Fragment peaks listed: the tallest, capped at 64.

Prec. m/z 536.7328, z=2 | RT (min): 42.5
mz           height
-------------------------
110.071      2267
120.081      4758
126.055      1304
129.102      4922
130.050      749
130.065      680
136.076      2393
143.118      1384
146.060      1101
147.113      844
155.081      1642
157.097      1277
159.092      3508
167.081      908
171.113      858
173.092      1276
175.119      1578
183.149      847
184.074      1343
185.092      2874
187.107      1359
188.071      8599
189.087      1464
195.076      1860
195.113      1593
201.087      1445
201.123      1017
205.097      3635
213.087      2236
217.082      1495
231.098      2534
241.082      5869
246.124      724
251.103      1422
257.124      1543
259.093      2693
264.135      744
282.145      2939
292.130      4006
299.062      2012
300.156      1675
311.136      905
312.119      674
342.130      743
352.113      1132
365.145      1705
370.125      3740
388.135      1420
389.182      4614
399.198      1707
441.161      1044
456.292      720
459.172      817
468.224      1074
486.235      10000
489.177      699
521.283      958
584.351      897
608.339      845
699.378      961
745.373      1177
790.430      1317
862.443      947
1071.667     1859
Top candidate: EEEAQPPSW
Probability correct: 99%
Monoisotopic mass: 1071.4509 Da | Explained intensity: 38% | Protein: DNA-dependent protein kinase catalytic subunit (PRKDC, P78527) | Position in protein: 3393-3401 | Measured neutral mass: 1071.451 Da
Matched peaks: 159.092 = imm. W, 205.097 = y1, 231.098 = a2, 241.082 = b2-H2O, 259.093 = b2, 264.135 = int(PPS-H2O), 282.145 = int(PPS), 292.130 = y2, 370.125 = b3-H2O, 388.135 = b3, 389.182 = y3, 441.161 = b4-H2O, 459.172 = b4, 468.224 = y4-H2O, 486.235 = y4

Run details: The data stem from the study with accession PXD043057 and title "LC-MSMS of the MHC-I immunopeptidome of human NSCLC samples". The sample derives from Homo sapiens. Recorded for this sample: material: lung tumor tissue; clinical group: non-small cell lung carcinoma; extract: MHC class I immunoprecipitation (W6/32), eluted peptides. Sample preparation did not include digestion with a protease. Tandem mass spectra were obtained on orbitrap.